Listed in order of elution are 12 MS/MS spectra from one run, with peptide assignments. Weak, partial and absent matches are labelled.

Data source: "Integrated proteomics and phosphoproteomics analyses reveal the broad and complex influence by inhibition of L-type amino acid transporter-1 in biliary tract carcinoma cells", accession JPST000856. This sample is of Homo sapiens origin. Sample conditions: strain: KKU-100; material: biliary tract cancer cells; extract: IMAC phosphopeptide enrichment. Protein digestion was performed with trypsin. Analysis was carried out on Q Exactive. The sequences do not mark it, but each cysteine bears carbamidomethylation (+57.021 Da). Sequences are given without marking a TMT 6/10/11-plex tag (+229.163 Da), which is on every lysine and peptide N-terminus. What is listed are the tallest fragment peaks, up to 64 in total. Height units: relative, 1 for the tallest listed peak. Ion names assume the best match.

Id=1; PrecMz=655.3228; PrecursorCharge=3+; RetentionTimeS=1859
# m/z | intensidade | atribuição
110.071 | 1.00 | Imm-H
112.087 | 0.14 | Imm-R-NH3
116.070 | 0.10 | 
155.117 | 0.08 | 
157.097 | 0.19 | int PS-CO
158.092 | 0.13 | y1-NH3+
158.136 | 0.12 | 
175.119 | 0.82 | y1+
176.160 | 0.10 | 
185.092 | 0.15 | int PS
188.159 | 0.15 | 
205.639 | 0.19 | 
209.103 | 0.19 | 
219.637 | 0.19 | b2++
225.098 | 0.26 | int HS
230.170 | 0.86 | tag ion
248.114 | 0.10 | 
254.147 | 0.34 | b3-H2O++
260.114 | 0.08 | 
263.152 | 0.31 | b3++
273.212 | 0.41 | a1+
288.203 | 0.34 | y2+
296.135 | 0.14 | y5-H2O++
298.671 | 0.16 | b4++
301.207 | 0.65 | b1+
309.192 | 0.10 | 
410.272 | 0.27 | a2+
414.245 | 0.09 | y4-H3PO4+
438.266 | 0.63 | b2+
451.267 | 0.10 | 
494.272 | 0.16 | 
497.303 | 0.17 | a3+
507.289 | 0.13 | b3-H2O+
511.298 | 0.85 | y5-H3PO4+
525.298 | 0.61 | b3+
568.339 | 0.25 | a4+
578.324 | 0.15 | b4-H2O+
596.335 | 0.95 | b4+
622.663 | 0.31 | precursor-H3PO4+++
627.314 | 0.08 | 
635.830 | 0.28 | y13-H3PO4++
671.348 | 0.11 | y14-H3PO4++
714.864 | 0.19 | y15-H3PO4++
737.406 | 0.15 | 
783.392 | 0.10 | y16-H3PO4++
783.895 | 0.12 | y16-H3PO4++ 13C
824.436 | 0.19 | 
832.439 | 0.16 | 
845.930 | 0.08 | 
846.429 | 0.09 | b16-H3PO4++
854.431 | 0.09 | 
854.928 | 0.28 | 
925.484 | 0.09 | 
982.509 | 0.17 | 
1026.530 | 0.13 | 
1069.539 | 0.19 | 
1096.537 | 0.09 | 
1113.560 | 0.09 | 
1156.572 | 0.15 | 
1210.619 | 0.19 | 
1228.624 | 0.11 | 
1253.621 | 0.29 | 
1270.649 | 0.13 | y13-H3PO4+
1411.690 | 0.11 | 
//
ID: AHSAPSSGTSSRPGS[Phospho]IR
How sure: high, 95%
Mods: phosphorylation on S15
Elemental formula: C74[13C]4H132N26[15N]O30P
Calculated mass: 1962.9476 Da
Mass error: -0.5 ppm
Bonds covered: 6 of 16
Source protein: Kinesin-like protein KIFC3 (KIFC3, Q9BVG8)
Protein positions: 803-819

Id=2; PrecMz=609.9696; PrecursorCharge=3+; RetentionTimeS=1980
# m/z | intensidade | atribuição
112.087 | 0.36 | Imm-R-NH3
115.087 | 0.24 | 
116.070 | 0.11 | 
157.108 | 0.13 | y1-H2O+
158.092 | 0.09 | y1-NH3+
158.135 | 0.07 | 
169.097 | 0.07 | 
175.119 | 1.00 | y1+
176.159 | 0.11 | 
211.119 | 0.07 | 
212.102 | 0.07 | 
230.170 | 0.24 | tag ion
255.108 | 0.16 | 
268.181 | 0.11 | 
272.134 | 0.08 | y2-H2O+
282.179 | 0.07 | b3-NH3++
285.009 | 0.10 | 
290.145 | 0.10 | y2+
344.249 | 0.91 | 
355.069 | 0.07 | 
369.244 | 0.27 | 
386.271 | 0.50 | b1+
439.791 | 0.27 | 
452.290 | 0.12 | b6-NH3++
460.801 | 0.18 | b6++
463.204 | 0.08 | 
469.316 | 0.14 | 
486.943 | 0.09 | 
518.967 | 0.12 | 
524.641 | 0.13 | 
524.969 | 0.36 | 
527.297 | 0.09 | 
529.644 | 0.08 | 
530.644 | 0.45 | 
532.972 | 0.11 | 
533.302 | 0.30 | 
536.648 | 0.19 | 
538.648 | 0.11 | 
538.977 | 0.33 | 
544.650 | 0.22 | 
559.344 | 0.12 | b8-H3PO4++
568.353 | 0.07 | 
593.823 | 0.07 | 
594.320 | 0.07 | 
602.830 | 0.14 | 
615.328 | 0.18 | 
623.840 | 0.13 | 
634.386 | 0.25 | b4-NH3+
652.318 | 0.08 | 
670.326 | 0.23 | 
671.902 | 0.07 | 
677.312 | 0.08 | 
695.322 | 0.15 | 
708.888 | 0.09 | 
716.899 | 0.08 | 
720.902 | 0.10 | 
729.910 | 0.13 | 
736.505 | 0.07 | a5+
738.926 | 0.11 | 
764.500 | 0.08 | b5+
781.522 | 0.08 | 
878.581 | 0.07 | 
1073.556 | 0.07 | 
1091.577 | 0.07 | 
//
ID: RPPALRS[Phospho]QS[Phospho]RDR
How sure: high, 90%
Mods: phosphorylation on S7 and phosphorylation on S9
Elemental formula: C66[13C]4H125N26[15N]O26P2
Calculated mass: 1826.8869 Da
Mass error: +0.0 ppm
Bonds covered: 5 of 11
Source protein: GAS2-like protein 1 (GAS2L1, Q99501)
Protein positions: 397-408

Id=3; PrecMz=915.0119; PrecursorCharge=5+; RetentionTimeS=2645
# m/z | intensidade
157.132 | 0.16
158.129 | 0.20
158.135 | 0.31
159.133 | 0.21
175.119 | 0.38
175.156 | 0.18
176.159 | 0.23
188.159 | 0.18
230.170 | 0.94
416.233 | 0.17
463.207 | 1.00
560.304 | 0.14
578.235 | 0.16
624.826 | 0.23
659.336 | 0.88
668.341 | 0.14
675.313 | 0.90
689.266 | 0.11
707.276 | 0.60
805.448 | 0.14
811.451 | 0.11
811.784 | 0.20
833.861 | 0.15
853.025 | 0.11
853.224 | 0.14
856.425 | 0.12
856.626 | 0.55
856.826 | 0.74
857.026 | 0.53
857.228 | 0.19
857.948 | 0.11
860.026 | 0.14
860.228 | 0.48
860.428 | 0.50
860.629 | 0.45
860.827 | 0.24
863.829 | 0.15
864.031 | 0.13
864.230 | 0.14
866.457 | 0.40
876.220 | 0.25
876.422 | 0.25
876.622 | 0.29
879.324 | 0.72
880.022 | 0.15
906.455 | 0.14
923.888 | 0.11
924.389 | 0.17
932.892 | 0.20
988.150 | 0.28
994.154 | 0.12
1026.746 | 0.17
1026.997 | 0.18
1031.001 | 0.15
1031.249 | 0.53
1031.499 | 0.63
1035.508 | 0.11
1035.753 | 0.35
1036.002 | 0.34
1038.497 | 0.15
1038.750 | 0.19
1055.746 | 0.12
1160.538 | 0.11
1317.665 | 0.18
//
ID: unknown

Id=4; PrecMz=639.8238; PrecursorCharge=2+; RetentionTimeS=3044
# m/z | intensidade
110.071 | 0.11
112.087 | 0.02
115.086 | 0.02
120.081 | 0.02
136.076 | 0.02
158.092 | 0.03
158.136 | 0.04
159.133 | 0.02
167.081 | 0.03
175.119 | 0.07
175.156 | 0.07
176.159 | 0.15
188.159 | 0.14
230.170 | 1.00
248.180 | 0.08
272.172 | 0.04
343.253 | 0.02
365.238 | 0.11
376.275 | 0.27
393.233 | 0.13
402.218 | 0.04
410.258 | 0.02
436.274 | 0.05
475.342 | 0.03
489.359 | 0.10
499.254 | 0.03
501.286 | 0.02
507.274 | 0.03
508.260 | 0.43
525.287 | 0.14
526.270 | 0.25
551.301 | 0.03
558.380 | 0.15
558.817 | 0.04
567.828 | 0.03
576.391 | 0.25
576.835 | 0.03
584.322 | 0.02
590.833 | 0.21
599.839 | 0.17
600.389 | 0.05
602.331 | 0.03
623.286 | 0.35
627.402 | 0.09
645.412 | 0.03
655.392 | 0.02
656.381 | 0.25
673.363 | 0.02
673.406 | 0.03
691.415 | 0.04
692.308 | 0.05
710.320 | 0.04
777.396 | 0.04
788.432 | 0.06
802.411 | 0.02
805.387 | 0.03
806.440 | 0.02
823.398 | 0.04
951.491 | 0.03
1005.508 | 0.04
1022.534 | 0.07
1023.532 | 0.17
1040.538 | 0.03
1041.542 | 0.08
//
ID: no peptide assigned

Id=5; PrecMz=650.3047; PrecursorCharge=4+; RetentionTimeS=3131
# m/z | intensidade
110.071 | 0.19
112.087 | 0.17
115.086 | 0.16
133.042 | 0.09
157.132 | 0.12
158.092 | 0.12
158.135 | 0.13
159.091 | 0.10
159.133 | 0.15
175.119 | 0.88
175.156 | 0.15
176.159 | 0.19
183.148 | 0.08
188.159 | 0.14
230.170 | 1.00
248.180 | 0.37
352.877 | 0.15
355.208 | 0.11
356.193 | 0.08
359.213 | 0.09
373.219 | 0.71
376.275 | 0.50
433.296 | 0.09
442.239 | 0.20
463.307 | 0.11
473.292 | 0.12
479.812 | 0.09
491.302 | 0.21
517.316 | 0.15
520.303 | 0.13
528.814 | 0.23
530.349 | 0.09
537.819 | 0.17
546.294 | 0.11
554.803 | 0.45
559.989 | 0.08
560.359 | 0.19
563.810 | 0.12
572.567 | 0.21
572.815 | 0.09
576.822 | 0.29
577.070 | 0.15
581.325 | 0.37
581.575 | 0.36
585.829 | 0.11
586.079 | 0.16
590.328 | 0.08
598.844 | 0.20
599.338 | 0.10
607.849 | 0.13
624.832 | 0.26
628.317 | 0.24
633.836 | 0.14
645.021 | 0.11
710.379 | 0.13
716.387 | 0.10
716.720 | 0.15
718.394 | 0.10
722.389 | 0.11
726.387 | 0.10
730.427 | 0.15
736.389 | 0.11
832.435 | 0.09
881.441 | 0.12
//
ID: no peptide assigned

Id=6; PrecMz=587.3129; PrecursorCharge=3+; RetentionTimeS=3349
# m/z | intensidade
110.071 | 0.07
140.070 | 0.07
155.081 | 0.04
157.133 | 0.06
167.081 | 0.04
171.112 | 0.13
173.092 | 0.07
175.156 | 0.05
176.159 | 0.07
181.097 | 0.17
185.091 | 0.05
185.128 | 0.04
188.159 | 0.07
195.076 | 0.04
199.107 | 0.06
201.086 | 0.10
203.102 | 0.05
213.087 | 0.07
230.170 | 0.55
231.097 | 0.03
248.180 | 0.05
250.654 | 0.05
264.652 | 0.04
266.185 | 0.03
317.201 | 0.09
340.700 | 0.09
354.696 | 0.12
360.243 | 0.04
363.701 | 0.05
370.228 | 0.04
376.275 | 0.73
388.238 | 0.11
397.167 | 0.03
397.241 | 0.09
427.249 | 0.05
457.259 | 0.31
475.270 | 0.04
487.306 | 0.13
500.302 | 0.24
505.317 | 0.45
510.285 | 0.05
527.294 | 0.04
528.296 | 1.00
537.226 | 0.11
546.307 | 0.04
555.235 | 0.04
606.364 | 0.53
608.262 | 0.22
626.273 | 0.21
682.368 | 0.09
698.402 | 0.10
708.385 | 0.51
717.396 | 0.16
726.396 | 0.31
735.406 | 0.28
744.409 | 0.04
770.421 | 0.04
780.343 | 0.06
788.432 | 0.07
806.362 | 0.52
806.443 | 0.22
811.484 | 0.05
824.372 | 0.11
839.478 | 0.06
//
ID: unidentified

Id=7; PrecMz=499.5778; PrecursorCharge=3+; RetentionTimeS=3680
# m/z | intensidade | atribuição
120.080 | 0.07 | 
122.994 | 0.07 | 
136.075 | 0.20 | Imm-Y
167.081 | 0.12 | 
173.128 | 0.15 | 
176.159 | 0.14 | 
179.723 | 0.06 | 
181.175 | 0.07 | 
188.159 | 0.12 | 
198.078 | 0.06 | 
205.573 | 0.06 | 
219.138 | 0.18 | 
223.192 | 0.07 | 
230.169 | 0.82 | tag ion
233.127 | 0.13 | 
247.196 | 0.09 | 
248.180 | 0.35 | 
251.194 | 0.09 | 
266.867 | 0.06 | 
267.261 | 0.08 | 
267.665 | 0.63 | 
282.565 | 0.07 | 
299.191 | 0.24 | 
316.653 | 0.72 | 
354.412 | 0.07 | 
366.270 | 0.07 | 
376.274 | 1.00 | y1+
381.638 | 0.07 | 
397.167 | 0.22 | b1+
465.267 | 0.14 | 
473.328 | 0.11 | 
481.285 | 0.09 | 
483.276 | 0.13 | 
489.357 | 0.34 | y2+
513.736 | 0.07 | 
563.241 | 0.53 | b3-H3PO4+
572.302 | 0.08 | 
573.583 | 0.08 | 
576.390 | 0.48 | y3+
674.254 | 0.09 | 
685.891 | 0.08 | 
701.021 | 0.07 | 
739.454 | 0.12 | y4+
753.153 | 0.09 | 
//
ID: S[Phospho]PS[Phospho]PYSLK
How sure: high, 90%
Close rivals: S[Phospho]PSPY[Phospho]SLK - very low, 5%
Mods: phosphorylation on S1 and phosphorylation on S3
Elemental formula: C56[13C]8H105N11[15N]2O23P2
Calculated mass: 1495.7131 Da
Mass error: -1.0 ppm
Bonds covered: 5 of 7
Source protein: Bromodomain and PHD finger-containing protein 3 (BRPF3, Q9ULD4)
Protein positions: 17-24

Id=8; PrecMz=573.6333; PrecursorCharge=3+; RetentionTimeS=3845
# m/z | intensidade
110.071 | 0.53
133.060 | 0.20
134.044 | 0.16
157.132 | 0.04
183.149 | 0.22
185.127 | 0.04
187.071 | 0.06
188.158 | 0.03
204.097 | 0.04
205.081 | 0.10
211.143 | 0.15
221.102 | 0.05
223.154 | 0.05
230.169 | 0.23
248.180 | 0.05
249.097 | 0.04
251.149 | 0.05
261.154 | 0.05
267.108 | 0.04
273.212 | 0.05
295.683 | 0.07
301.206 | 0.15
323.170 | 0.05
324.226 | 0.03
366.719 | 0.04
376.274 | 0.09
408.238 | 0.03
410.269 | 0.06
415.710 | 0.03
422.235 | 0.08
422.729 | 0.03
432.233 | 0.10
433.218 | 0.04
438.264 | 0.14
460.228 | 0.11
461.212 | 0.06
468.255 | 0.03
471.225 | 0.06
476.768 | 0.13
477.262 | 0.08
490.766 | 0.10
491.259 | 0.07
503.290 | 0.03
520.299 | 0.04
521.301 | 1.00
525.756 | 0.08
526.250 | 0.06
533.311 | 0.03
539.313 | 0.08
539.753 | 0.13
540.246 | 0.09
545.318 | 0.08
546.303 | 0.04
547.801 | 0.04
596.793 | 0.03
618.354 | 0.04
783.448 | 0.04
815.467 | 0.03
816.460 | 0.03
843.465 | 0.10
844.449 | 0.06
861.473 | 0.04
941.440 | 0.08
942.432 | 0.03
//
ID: unassigned

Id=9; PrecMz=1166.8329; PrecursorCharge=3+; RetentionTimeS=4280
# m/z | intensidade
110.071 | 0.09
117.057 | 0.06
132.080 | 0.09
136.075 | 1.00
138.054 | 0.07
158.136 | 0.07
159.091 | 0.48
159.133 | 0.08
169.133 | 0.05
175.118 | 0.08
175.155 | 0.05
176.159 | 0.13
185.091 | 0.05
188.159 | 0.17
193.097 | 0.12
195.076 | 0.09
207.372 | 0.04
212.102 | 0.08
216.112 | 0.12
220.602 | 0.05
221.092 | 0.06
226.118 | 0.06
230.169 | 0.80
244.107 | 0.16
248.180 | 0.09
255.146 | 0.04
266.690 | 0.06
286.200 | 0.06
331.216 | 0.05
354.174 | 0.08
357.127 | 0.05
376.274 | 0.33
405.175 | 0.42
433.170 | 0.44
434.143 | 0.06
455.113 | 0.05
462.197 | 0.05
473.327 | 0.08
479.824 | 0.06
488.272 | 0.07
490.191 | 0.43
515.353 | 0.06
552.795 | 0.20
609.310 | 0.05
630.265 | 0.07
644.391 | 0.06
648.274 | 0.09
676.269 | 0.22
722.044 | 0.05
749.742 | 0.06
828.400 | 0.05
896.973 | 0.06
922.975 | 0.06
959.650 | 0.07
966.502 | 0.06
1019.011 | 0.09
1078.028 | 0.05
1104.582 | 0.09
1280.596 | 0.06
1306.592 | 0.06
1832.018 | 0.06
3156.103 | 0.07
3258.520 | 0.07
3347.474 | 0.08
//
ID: no confident match

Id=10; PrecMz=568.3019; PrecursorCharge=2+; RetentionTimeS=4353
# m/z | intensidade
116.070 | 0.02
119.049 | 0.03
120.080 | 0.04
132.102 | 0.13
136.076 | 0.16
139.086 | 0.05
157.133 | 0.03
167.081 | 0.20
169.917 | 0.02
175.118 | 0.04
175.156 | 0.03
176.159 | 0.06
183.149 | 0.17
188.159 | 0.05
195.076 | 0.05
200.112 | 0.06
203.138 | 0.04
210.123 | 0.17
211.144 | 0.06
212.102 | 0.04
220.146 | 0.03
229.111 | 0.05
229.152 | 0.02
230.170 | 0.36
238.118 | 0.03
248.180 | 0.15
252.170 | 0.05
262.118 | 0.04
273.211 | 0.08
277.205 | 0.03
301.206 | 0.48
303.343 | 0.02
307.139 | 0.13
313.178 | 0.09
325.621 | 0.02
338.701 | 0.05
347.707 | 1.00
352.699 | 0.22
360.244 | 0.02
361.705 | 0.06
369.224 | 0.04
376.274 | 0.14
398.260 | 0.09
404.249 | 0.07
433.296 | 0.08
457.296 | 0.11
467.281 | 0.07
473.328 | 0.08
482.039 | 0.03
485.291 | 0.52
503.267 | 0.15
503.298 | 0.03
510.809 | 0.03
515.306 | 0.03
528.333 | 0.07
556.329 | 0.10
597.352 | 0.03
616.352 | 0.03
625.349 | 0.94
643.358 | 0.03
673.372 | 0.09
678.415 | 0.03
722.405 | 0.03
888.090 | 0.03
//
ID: no reliable match

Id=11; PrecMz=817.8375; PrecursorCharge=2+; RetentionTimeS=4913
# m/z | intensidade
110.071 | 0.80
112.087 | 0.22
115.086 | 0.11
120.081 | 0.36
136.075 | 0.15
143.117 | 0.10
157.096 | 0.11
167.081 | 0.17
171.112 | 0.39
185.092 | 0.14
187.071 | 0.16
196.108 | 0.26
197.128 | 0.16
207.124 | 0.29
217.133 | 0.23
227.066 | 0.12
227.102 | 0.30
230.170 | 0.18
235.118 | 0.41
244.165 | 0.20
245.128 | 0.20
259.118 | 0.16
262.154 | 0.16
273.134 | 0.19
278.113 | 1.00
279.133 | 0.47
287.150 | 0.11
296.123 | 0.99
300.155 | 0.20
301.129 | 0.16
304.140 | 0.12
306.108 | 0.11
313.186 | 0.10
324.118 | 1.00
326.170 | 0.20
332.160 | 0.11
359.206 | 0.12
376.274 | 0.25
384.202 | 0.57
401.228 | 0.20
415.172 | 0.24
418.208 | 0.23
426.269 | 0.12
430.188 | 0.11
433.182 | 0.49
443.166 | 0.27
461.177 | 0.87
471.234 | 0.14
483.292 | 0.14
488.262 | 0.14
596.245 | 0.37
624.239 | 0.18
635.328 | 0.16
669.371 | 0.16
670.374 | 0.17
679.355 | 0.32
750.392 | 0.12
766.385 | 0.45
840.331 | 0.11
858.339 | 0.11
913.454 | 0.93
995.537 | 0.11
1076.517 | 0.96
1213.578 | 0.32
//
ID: no reliable match

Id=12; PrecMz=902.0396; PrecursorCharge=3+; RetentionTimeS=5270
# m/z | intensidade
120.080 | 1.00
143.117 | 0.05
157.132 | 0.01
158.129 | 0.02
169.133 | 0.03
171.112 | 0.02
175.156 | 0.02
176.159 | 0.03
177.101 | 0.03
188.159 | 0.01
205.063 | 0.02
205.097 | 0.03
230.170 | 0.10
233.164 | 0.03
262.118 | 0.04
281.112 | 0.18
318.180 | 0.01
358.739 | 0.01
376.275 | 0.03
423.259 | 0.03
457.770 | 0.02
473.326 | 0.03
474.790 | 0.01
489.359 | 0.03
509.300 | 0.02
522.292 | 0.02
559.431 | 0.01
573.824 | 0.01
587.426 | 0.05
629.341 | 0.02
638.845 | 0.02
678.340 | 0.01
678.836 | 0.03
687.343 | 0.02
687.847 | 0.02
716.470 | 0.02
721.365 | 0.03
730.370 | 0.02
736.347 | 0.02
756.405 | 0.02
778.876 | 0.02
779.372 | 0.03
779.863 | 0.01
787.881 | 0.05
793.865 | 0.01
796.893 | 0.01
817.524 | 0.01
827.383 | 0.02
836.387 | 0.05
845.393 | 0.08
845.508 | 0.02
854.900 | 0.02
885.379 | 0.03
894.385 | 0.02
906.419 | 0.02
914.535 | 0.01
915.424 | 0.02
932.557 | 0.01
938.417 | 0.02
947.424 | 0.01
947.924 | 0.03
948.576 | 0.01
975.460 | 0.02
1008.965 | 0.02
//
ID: no reliable match